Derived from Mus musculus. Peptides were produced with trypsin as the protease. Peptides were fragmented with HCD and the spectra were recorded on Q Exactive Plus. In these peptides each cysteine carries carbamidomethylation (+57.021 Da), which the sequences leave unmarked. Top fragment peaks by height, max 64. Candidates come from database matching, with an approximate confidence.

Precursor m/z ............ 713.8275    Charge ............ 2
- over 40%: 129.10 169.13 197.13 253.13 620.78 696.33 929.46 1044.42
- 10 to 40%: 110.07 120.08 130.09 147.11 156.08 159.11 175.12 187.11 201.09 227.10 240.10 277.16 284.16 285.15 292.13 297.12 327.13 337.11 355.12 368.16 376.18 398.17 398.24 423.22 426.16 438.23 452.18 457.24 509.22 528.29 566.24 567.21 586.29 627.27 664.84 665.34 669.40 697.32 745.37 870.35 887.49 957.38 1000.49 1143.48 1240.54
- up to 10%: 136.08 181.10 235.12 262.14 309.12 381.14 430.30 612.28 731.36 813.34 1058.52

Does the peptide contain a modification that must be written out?
None to report.

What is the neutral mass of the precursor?
1425.640 Da, the result of (m/z minus 1.00728) times 2.

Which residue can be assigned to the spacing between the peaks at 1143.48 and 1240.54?
Gap: 97.06 | Match: proline (P) | Residue mass: 97.05

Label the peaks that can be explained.
y1 +H = 156.08; y2 +P = 253.13; y6 = 627.27; y8 +GE = 813.34; y9 +G = 870.35; y10 +S = 957.38; y11 +S = 1044.42; y12 +V = 1143.48; y13 +P = 1240.54; y13 2+ = 620.78; b2 +SV = 187.11; b3 +P = 284.16; y2-H2O = 235.12; y8-H2O 2+ = 398.17; a2 = 159.11; H immonium = 110.07

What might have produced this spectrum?
SVPVSSGGEGETSPH (99%)